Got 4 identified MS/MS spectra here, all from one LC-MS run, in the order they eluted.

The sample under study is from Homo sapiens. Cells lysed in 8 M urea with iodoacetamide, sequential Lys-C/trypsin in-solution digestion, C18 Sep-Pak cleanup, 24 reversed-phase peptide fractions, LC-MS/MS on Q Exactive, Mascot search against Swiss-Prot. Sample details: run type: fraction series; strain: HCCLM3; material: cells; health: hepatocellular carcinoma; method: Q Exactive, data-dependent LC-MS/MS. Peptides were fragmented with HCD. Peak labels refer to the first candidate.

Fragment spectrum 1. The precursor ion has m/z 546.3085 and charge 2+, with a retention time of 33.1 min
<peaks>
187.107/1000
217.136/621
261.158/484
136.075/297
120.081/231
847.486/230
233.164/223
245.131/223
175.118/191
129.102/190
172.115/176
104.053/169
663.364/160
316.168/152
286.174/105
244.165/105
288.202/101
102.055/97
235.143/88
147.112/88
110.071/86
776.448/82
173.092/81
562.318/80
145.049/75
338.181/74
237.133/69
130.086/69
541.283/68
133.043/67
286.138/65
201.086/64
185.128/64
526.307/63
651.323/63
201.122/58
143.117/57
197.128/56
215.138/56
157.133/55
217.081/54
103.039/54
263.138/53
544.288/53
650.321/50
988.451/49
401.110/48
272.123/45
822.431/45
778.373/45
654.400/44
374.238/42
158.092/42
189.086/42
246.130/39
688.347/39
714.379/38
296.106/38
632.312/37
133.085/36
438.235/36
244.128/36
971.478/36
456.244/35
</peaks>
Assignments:
147.112  y1
261.158  y2
374.238  y3
562.318  y5
663.364  y6
776.448  y7
847.486  y8
245.131  b2
316.168  b3
129.102  y1-18
130.086  y1-17
244.128  y2-17
217.136  a2
286.174  internal-ALT
104.053  imm. M
Matches:
1. MLALTSTLNK: 99%
Molecular formula: C47H86N12O15S
Monoisotopic mass: 1090.6056 Da
Order not shown by the fragments: M1-L2, S6-T7

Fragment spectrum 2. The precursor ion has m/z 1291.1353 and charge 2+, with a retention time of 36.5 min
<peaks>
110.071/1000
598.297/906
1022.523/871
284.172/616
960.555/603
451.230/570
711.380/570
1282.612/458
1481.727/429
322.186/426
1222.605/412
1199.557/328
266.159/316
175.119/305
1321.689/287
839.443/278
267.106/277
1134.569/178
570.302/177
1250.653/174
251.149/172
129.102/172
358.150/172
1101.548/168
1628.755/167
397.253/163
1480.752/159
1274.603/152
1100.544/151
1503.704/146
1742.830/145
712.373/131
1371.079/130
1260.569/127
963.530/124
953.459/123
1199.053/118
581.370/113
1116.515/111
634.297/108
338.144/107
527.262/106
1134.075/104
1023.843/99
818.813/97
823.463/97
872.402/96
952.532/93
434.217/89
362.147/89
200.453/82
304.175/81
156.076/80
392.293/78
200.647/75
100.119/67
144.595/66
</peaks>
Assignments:
284.172  y2
397.253  y3
581.370  y5
823.463  y7
1250.653  y11
1321.689  y12
1481.727  y13
1742.830  y15
1199.053  y20(2+)
322.186  b3
451.230  b4
598.297  b5
711.380  b6
839.443  b7
1100.544  b9
1260.569  b10
129.102  y1-18
266.159  y2-18
304.175  b3-18
570.302  a5
1282.612  precursor-17(2+)
251.149  internal-LH
267.106  internal-HE
338.144  internal-AHE
527.262  internal-HEFL
110.071  imm. H
1101.548  b9 13C
1199.557  y20(2+) 13C
Matches:
1. LAHEFLQNFC(cam)AGNQQNQALLHK: 99%
Molecular formula: C113H173N35O33S
Monoisotopic mass: 2580.2656 Da
Order not shown by the fragments: L1-A2, N8-F9, G12-Q15, N16-Q17, A18-L19, H21-K22

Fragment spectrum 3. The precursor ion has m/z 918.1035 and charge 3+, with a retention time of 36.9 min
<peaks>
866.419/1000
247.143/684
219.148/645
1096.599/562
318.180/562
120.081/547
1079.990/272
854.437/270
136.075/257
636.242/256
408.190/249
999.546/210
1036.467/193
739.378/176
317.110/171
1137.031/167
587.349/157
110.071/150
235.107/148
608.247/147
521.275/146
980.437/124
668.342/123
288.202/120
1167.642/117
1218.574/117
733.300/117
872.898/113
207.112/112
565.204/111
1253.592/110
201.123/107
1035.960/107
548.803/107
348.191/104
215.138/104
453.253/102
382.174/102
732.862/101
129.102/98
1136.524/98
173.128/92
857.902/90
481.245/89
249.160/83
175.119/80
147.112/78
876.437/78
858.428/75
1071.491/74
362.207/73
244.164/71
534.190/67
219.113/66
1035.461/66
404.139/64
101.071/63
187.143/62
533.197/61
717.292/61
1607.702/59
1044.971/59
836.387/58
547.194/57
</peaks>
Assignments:
147.112  y1
408.190  y3
521.275  y4
668.342  y5
739.378  y6
876.437  y7
1036.467  y8
872.898  y14(2+)
980.437  y16(2+)
1079.990  y18(2+)
1136.524  y19(2+)
247.143  b2
318.180  b3
481.245  b4
129.102  y1-18
858.428  y7-18
1035.461  y17-18(2+)
1035.960  y17-17(2+)
219.148  a2
173.128  internal-SL-28
201.123  internal-SL
207.112  internal-AY-28
219.113  internal-FA
235.107  internal-AY
348.191  internal-AYI
382.174  internal-FAY
101.071  imm. Q
110.071  imm. H
120.081  imm. F
136.075  imm. Y
1137.031  y19(2+) 13C
Matches:
1. VFAYIAQSQHNQSLEC(cam)HAFLC(cam)TK: 99%
Molecular formula: C121H182N34O36S2
Monoisotopic mass: 2751.2897 Da
Order not shown by the fragments: V1-F2, A6-Q7, S8-Q9, H10-E15, C21-T22

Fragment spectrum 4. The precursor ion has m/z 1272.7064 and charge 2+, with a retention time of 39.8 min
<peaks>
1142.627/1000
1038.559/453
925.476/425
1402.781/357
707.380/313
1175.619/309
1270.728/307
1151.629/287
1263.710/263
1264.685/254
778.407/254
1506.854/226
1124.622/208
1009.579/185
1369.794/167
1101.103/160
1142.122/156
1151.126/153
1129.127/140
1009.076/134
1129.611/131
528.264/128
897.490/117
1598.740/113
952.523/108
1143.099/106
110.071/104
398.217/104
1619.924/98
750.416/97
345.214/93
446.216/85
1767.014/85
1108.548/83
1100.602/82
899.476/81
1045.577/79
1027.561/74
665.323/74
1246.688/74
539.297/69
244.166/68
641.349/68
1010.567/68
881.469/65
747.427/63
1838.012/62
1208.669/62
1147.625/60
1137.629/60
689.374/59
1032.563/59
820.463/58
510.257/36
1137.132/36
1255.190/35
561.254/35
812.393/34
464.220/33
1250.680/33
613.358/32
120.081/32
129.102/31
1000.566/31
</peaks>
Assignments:
244.166  y2
345.214  y3
539.297  y5
707.380  y7
820.463  y8
1045.577  y10
1142.627  y11
1270.728  y12
1369.794  y13
1506.854  y14
1619.924  y15
1767.014  y16
952.523  y17(2+)
1009.076  y18(2+)
1151.629  y21(2+)
528.264  b5
641.349  b6
778.407  b7
925.476  b8
1038.559  b9
1175.619  b10
1402.781  b12
750.416  b13(2+)
1838.012  b16
1100.602  b20(2+)
1151.126  b21(2+)
129.102  y1-18
689.374  y7-18
1027.561  y10-18
1124.622  y11-18
1000.566  y18-17(2+)
510.257  b5-18
1142.122  b21-18(2+)
613.358  a6
1010.567  a9
1147.625  a10
1263.710  precursor-18(2+)
398.217  internal-IHF
464.220  internal-PAGHT
110.071  imm. H
120.081  imm. F
1009.579  y18(2+) 13C
1101.103  b20(2+) 13C
Matches:
1. IEGLDIHFIHVKPPQLPAGHTPK: 99%
Molecular formula: C119H186N32O30
Monoisotopic mass: 2543.4013 Da
Order not shown by the fragments: I1-E2, G3-D5, P14-Q15, P17-A18, G19-H20, P22-K23